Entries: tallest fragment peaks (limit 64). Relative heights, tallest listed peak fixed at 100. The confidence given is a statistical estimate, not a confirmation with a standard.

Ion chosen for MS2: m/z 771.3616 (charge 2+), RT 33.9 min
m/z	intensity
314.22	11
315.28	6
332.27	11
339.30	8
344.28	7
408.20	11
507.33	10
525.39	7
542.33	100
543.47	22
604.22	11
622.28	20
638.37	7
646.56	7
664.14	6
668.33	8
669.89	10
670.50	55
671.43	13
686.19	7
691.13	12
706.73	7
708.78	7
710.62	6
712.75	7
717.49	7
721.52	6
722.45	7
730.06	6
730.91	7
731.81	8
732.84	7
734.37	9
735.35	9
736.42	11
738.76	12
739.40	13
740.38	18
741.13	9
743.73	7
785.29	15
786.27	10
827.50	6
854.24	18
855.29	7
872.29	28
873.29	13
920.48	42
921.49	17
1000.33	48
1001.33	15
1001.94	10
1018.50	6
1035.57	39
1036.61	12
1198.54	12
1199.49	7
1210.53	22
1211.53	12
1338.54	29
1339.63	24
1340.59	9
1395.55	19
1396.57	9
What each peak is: 332.27 (y3 +QGQ), 542.33 (y5 +PI), 670.50 (y6 +K), 920.48 (y8 +YS), 1035.57 (y9 +D), 1198.54 (y10 +Y), 344.28 (b3 +VDE), 507.33 (b4 +Y), 622.28 (b5 +D), 785.29 (b6 +Y), 872.29 (b7 +S), 1000.33 (b8 +K), 1210.53 (b10 +PI), 1338.54 (b11 +Q), 669.89 (b11++), 1395.55 (b12 +G), 314.22 (y3-H2O), 525.39 (y5-NH3), 739.40 (y7-H2O), 740.38 (y7-NH3), 1018.50 (y9-NH3), 604.22 (b5-H2O), 854.24 (b7-H2O), 543.47 (y5 13C), 671.43 (y6 13C), 786.27 (b6 13C), 855.29 (b7-H2O 13C), 873.29 (b7 13C), 921.49 (y8 13C), 1001.33 (b8 13C), 1036.61 (y9 13C), 1199.49 (y10 13C), 1211.53 (b10 13C), 1339.63 (b11 13C), 1396.57 (b12 13C)
Top candidate: VDEYDYSKPIQGQ
How sure: 0.99
Lower-ranked matches: nothing close
Calculated mass: 1540.7046 Da | Mass error: +2.7 ppm | Explained intensity: 75% | Backbone bonds with an ion: 9 of 12 | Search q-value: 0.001 | Protein: Succinate dehydrogenase [ubiquinone] flavoprotein subunit, mitochondrial (Sdha, Q8K2B3) | Organism: Mus musculus | Peptide ends: one end was not made by the enzyme | Order taken from the database: V1-E3, P9-I10

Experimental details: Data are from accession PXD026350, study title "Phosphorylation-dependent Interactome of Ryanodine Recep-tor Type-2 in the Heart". Species of origin: Mus musculus. Enzyme: trypsin. MS/MS on LTQ Orbitrap Discovery, fragmentation by CID. Fragments were measured at unit resolution, so match them within 0.5 m/z.